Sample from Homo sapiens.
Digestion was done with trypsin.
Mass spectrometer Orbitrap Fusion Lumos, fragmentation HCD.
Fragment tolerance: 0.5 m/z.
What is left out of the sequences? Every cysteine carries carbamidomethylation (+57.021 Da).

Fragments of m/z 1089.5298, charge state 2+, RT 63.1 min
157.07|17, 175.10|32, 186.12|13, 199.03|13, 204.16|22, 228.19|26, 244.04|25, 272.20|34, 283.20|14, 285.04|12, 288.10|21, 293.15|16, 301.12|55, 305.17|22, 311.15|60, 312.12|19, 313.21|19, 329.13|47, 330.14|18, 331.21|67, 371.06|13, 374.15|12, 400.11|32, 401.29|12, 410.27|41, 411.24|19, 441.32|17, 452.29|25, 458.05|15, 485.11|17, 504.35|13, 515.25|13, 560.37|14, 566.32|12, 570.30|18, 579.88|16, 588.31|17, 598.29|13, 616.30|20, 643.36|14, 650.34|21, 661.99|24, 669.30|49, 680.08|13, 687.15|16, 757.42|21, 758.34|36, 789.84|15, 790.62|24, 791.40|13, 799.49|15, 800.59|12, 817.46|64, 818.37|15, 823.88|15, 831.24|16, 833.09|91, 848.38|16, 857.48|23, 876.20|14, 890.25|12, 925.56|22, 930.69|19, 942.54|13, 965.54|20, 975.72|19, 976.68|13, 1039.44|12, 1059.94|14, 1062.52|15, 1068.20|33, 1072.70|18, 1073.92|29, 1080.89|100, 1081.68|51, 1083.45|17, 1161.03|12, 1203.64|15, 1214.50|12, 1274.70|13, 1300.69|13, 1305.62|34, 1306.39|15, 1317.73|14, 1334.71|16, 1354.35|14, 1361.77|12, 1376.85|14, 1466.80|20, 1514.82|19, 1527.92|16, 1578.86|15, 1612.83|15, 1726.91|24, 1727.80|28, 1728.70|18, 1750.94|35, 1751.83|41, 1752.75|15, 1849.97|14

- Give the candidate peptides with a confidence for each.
  [+27.9949]-QATVGDINTERPGMLDFTGK
Confidence: strong

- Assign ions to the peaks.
  prec-H2O++ (1080.89); b3-H2O (311.15); a3 (301.12); b3 (329.13); y16 M+1 (1751.83); b4-H2O (410.27); y16 (1750.94); b16 M+1 (1727.80); b2 (228.19); y4 (452.29); b16 (1726.91); y3 (305.17); y2 (204.16); y17++ (925.56); y9 (965.54); b1 (157.07); y12-NH3 (1334.71); a8 (799.49); y14 (1578.86); y16++ (876.20); y17 (1849.97); y2-H2O (186.12)

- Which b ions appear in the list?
  b1, b2, b3 and b16.

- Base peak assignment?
  m/z 1080.89 corresponds to prec-H2O++, i.e. the whole peptide after loss of water.

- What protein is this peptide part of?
  Acyl-CoA-binding protein (DBI, P07108), residues 34 to 53.